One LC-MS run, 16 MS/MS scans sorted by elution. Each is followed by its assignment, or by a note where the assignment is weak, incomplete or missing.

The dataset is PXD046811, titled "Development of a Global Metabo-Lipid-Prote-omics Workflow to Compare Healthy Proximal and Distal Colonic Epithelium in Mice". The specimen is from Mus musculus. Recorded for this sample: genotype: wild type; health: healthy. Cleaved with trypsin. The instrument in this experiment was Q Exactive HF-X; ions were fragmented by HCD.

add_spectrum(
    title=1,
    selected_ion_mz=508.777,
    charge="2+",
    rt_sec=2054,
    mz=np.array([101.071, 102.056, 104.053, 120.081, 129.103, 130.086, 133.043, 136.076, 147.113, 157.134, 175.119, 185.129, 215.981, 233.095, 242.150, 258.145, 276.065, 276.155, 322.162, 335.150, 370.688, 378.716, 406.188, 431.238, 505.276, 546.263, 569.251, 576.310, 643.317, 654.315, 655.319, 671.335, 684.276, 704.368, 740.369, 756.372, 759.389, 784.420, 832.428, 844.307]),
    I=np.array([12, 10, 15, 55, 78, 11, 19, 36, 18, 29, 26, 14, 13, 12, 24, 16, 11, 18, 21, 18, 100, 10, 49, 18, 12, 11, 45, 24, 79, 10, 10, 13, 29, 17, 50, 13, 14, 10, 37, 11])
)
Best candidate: ALGAQASVGSR
Confidence: very strong, 99%
Not ruled out: none in contention
Modified residues: none | Measured neutral mass: 1015.539 Da | Residues whose order the peaks leave open: A1-L2, S7-S10
Peak assignments:
immonium Q	101.07
a2	157.13
y1	175.12
b2	185.13
b3	242.15
y5	505.28
y6	576.31
y7	704.37
y9	832.43
Apparently also in the isolation window: FKC[Carbamidomethyl]DQC[Carbamidomethyl]DYAC[Carbamidomethyl]R, charge 3, m/z 508.20; its peaks: y2 335.15, y3 406.19, y4 569.25, y5 684.28, y6 844.31

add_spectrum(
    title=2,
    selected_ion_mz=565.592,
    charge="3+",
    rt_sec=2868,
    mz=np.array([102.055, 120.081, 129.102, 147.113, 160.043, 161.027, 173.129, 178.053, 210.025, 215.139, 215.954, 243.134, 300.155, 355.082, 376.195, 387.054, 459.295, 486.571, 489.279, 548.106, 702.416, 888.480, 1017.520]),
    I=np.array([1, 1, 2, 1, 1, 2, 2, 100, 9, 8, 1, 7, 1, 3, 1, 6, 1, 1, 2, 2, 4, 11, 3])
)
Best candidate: EGADDKMTSGDVLSNR
Confidence: weak, 60%
Not ruled out: none in contention
Measured neutral mass: 1693.754 Da
Peak assignments:
a1	102.06
y3	376.20
y4	489.28

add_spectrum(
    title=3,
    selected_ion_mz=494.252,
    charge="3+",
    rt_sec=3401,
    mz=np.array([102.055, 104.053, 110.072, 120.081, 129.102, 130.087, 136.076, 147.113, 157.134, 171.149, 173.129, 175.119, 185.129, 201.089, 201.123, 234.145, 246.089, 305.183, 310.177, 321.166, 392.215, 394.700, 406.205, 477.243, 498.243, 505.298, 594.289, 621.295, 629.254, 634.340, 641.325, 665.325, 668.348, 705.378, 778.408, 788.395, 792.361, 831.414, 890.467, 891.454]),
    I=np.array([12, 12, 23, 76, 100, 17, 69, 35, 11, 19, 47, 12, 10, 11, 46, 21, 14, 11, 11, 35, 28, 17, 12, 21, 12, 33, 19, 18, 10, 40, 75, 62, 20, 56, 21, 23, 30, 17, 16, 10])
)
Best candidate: YKMNLYGLHEGR
Confidence: strong, 90%
Not ruled out: none in contention
Modified residues: none | Measured neutral mass: 1479.734 Da | Residues whose order the peaks leave open: Y1-L5, G7-L8, H9-G11
Peak assignments:
immonium E	102.06
immonium M	104.05
immonium H	110.07
immonium Y	136.08
y1	175.12
y4	498.24
y5-NH3	594.29
y6	668.35
y7	831.41
Apparently also in the isolation window: KTGSYGALAEISASK, charge 3, m/z 494.93; its peaks: y1 147.11, y2 234.15, y3 305.18, y4 392.22, y5 505.30, y6 634.34, b7 665.33, y7 705.38, b8 778.41

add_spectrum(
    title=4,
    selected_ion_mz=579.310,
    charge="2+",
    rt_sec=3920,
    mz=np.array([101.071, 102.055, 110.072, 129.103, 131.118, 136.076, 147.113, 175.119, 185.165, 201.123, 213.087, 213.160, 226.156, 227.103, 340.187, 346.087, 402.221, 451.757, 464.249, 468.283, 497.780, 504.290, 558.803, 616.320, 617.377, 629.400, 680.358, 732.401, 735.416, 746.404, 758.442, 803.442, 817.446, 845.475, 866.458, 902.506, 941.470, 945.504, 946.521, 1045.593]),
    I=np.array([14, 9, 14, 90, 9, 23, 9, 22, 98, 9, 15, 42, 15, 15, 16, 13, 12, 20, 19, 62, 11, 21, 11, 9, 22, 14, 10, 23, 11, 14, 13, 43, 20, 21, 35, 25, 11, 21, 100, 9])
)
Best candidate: YKMNLYGLR
Confidence: strong, 90%
Not ruled out: none in contention
Modified residues: none | Measured neutral mass: 1156.605 Da | Residues whose order the peaks leave open: N4-L8
Peak assignments:
immonium Y	136.08
y1	175.12
y8 2+	497.78
y6	735.42
y7	866.46
Apparently also in the isolation window: IVTSEEVIIR, charge 2, m/z 579.84; its peaks: b2 213.16, y5 629.40, y6 758.44, y7 845.48, y8 946.52, y9 1045.59

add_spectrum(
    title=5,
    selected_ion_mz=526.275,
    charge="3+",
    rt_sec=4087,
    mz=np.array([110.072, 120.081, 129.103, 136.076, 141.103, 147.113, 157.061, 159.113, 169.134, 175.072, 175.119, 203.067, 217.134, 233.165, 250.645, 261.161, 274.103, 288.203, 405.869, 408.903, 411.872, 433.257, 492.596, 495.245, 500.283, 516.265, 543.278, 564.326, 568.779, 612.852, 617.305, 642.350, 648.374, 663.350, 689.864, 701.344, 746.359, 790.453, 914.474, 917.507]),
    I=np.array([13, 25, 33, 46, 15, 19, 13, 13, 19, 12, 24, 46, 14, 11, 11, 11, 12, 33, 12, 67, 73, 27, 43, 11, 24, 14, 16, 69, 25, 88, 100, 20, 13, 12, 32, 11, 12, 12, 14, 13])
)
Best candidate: RLYPPSAEYPDLR
Confidence: strong, 90%
Not ruled out: none in contention
Modified residues: none | Measured neutral mass: 1575.803 Da | Residues whose order the peaks leave open: R1-Y3, P4-E8, P10-D11
Peak assignments:
immonium Y	136.08
y1	175.12
b3 2+	217.13
y4 2+	250.65
y2	288.20
b3	433.26
y4	500.28
y5	663.35
b8	914.47

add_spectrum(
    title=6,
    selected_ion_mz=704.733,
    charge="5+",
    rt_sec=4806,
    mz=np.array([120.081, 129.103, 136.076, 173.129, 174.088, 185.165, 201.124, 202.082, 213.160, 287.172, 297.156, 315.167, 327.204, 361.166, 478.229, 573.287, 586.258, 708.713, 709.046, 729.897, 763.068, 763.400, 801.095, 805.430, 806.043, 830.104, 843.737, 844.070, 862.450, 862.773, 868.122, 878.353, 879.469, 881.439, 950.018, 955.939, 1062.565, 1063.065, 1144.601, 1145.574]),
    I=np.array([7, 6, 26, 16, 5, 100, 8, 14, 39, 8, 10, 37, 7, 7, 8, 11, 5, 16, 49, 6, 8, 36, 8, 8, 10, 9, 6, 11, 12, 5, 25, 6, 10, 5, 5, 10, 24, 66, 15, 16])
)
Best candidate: ADRDQYELLC[Carbamidomethyl]LDNTRKPVDQYEDC[Carbamidomethyl]YLAR
Confidence: weak, 60%
Not ruled out: none in contention
Measured neutral mass: 3518.629 Da
Peak assignments:
immonium Y	136.08
b5	586.26
y19 3+	806.04
y20 3+	843.74
y20 3+ 13C	844.07
b7	878.35
y21 3+	881.44

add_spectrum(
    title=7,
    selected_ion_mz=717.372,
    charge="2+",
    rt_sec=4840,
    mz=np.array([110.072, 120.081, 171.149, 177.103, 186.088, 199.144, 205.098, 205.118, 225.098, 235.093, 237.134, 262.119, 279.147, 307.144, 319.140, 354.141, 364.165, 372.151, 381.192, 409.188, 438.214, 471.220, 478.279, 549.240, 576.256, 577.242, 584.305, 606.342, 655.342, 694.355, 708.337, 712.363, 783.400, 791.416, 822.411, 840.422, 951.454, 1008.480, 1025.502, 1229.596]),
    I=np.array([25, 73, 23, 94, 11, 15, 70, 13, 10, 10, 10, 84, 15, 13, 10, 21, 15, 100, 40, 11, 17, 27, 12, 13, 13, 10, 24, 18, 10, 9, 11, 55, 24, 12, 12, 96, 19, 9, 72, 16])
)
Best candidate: VVSSEVKEIEESV
Confidence: weak, 60%
Not ruled out: none in contention
Measured neutral mass: 1432.729 Da
Peak assignments:
a2	171.15
b2	199.14
y2	205.12
Apparently also in the isolation window: GFGFGQGAGALVHSE, charge 2, m/z 717.34; its peaks: b2 205.10, y2 235.09, b3 262.12, y3 372.15, b4 409.19, y4 471.22, y5 584.31, y6 655.34, y7 712.36, y8 783.40, y9 840.42, y11 1025.50, y13 1229.60

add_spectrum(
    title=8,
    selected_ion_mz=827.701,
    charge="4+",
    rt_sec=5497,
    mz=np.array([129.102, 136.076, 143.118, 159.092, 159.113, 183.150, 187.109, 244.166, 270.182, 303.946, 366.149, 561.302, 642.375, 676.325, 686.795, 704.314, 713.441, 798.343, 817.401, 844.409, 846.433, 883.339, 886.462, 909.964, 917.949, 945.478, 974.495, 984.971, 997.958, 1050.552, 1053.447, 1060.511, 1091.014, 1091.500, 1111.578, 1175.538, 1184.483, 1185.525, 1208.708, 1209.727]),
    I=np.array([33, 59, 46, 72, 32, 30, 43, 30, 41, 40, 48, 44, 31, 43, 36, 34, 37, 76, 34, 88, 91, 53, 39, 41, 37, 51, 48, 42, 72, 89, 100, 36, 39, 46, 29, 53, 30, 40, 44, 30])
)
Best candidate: GIVVGIKLDQGGAPLAGTNKETTIQGLDGLSER
Confidence: strong, 90%
Not ruled out: none in contention
Modified residues: none | Measured neutral mass: 3306.775 Da | Residues whose order the peaks leave open: G1-V3, V4-A13, P14-L15, G17-I24, G26-L27, G29-R33
Peak assignments:
a2	143.12
b3	270.18
y5	561.30
y6	676.33
y8	846.43
y17 2+	909.96
y18 2+	945.48
y9	974.50
y20 2+	1050.55
b13	1208.71

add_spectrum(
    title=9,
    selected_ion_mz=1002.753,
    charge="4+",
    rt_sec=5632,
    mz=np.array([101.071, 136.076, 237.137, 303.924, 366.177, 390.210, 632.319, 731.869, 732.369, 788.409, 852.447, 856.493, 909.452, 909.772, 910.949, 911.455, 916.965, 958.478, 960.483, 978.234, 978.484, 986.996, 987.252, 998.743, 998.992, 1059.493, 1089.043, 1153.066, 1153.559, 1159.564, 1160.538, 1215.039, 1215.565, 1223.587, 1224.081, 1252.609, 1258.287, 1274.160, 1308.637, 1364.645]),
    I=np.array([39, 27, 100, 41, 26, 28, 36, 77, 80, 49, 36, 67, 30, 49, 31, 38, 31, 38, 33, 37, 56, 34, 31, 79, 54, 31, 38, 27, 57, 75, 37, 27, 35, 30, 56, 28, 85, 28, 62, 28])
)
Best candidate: VHEEEIRELQAQLQEQQVQVEM[Oxidation]DMSKPDLTAALR
Confidence: weak, 45%
Not ruled out: VHEEEIRELQAQLQEQQVQVEMDM[Oxidation]SKPDLTAALR (weak, 40%)
These differ only in where the modification sits.
Measured neutral mass: 4006.983 Da
Peak assignments, assuming the first:
immonium Q	101.07
b2	237.14
b3	366.18
b10 2+	632.32
b12 2+	731.87
b12 2+ 13C	732.37
b13 2+	788.41
b14 2+	852.45
y8	856.49
y16 2+	910.95
y31 4+	911.46
b15 2+	916.97
y25 3+	958.48
y17 2+	960.48
y20 2+	1153.07
y20 2+ 13C	1153.56

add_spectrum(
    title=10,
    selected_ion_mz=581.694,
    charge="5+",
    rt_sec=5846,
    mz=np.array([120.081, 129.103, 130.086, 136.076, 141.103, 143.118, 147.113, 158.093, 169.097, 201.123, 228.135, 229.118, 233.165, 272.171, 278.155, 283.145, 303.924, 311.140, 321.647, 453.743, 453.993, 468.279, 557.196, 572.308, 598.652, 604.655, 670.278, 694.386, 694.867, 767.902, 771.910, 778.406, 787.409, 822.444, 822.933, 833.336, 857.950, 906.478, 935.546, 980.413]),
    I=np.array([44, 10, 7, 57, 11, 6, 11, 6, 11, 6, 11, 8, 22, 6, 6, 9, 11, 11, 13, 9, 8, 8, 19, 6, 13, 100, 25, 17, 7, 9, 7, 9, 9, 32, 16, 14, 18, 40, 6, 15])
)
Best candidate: VHC[Carbamidomethyl]C[Carbamidomethyl]LYFIPATGHSLRPLDIEFMK
Confidence: strong, 90%
Not ruled out: none in contention
Modified residues: carbamidomethylation on C3 and carbamidomethylation on C4 | Measured neutral mass: 2903.434 Da | Residues whose order the peaks leave open: V1-C4, G12-F22
Peak assignments:
immonium F	120.08
y1-H2O	129.10
y1-NH3	130.09
immonium Y	136.08
int(PA-CO)	141.10
y1	147.11
int(PA)	169.10
int(SL)	201.12
int(LD)	229.12
y2	278.16
int(YF-CO)	283.15
int(YF)	311.14
b4	557.20
y15 3+	572.31
y16 3+	604.66
b5	670.28
y13 2+	771.91
y14 2+	822.44
b6	833.34
y15 2+	857.95
y16 2+	906.48
b7	980.41

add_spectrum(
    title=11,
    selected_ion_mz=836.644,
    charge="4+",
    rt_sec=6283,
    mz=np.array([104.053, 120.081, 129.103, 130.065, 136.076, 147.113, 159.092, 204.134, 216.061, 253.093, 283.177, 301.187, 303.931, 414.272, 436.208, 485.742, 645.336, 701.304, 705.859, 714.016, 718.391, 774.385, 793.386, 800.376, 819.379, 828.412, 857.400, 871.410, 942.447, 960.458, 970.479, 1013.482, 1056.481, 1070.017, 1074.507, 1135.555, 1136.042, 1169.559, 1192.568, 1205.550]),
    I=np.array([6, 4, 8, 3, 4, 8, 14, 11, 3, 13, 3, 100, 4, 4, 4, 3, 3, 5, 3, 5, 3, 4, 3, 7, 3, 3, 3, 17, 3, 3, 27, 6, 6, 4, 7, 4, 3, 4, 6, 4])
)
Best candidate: DHPFGFVAVPTKNPDGTMNLMNWEC[Carbamidomethyl]AIPGK
Confidence: strong, 90%
Not ruled out: none in contention
Modified residues: carbamidomethylation on C25 | Measured neutral mass: 3342.547 Da | Residues whose order the peaks leave open: D1-H2, P3-F6, P10-N13, P14-N19, C25-A26
Peak assignments:
immonium M	104.05
immonium F	120.08
y1-H2O	129.10
y1	147.11
immonium W	159.09
y2	204.13
b2	253.09
y3-H2O	283.18
y3	301.19
y4	414.27
b8 2+	436.21
b9 2+	485.74
y6	645.34
b6	701.30
b13 2+	705.86
y7	774.39
b7	800.38
b23 3+	857.40
b8	871.41
y8-H2O	942.45
y8	960.46
b9	970.48
b19 2+	1013.48
y9-H2O	1056.48
b20 2+	1070.02
y9	1074.51
b21 2+	1135.56
b22 2+	1192.57
y10	1205.55

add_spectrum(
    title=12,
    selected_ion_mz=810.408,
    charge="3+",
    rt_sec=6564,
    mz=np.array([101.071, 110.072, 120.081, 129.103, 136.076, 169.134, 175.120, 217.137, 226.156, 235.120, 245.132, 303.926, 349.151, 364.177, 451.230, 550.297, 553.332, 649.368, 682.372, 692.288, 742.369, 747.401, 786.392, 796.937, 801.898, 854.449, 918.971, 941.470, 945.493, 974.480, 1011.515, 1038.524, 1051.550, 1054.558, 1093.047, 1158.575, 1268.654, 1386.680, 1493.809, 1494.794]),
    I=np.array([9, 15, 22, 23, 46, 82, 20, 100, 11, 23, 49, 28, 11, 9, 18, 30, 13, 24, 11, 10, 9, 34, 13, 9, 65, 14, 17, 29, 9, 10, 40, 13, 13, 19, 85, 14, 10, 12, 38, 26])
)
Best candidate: LMYGQEDVPKDVLEYVVFER
Confidence: very strong, 99%
Not ruled out: none in contention
Modified residues: none | Measured neutral mass: 2428.202 Da | Residues whose order the peaks leave open: G4-Q5, P9-K10, D11-V12, E14-Y15, F18-E19
Peak assignments:
immonium Q	101.07
immonium F	120.08
immonium Y	136.08
y1	175.12
a2	217.14
int(PK)	226.16
b2	245.13
int(YGQ)	349.15
y3	451.23
y4	550.30
int(PKDVL)	553.33
y5	649.37
y12 2+	747.40
y13 2+	796.94
y14 2+	854.45
y15 2+	918.97
y7	941.47
y16-NH3 2+	974.48
y17 2+	1011.52
y8	1054.56
y18 2+	1093.05
y19 2+	1158.58
y10	1268.65
y12	1493.81

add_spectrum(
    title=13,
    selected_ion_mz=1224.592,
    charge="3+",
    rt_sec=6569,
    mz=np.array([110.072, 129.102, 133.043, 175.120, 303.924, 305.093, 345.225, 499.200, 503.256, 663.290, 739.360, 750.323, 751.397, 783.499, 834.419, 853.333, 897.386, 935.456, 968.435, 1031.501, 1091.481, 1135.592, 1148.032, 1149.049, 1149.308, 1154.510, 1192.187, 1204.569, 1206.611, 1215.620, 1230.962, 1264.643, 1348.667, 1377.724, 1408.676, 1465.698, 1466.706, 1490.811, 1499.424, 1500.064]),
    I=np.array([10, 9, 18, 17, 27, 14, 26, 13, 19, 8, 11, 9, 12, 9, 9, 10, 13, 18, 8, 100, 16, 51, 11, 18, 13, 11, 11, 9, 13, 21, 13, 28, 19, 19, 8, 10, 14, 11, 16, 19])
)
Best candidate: HNADFC[Carbamidomethyl]YKLPDSVTFEEGALIEPLSVGIYAC[Carbamidomethyl]R
Confidence: weak, 60%
Not ruled out: none in contention
Measured neutral mass: 3670.754 Da
Peak assignments:
immonium H	110.07
immonium C(cam)	133.04
y1	175.12
y6	739.36
b19 2+	1091.48
y10	1135.59
b20 2+	1148.03
b21 2+	1204.57
y11	1264.64
y12	1377.72
b25-H2O 2+	1408.68
y13	1490.81

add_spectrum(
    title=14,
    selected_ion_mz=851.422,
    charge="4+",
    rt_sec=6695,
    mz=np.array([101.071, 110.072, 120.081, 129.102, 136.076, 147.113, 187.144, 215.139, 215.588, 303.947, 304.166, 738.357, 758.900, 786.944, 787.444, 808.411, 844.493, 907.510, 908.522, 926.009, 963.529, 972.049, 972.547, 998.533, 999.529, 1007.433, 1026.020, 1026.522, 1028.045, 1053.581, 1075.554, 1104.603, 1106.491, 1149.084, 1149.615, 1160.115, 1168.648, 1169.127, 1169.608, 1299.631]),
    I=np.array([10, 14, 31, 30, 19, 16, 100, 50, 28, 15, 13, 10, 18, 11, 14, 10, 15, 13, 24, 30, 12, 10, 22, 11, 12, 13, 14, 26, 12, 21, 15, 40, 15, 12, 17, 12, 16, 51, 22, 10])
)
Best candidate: KFMQDPMEVFVDDETKLTLHGLQQYYVK
Confidence: weak, 60%
Not ruled out: none in contention
Measured neutral mass: 3401.659 Da
Peak assignments:
immonium Q	101.07
immonium H	110.07
immonium F	120.08
y1-H2O	129.10
immonium Y	136.08
y1	147.11
y13-H2O 2+	786.94
y13-NH3 2+	787.44
y8	998.53
y8 13C	999.53
b8	1007.43
y17 2+	1026.02
y17 2+ 13C	1026.52
y18 2+	1075.55
b9	1106.49
y19 2+	1149.08

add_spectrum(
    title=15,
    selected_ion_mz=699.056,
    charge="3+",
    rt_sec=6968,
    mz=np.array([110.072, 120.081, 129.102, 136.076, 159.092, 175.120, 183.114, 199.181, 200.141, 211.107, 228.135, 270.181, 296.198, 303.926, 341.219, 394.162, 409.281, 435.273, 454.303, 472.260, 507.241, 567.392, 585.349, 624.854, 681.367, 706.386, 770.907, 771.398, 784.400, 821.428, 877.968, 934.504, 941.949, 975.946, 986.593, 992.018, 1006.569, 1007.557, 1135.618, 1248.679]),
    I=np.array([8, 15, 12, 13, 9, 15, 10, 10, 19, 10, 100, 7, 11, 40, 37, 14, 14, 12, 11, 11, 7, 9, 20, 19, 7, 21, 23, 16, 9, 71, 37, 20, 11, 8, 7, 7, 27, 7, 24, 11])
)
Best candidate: LNLLTEYIEGGTLKDFLR
Confidence: very strong, 99%
Not ruled out: none in contention
Modified residues: none | Measured neutral mass: 2094.146 Da | Residues whose order the peaks leave open: L1-N2, G10-D15, F16-L17
Peak assignments:
immonium F	120.08
immonium Y	136.08
y1	175.12
a2	200.14
b2-NH3	211.11
b2	228.14
b3	341.22
int(TEY)	394.16
y3	435.27
b4	454.30
y11 2+	624.85
y12 2+	706.39
y13 2+	770.91
y14 2+	821.43
y15 2+	877.97
y16 2+	934.50
y9	1006.57
y10	1135.62

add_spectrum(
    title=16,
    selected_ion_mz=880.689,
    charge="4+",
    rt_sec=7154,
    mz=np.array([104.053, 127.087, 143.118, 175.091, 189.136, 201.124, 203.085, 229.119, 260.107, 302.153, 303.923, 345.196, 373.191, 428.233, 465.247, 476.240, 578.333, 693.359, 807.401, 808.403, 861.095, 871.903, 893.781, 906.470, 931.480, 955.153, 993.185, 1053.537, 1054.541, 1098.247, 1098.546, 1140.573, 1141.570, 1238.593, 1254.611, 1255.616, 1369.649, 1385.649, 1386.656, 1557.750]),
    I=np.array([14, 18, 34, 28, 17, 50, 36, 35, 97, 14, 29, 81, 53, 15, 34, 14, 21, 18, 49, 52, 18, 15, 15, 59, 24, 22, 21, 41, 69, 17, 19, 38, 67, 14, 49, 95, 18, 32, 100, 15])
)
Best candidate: DLADELALVDVMEDKLKGEMM[Oxidation]DLQHGSLFLK
Confidence: very weak, 25%
Not ruled out: DLADELALVDVMEDKLKGEM[Oxidation]MDLQHGSLFLK (very weak, 20%)
These differ only in where the modification sits.
Measured neutral mass: 3518.727 Da
Peak assignments, assuming the first:
immonium M	104.05
a2	201.12
b2	229.12
y23 3+	893.78
y24 3+	931.48
y25 3+	955.15
y18 2+	1053.54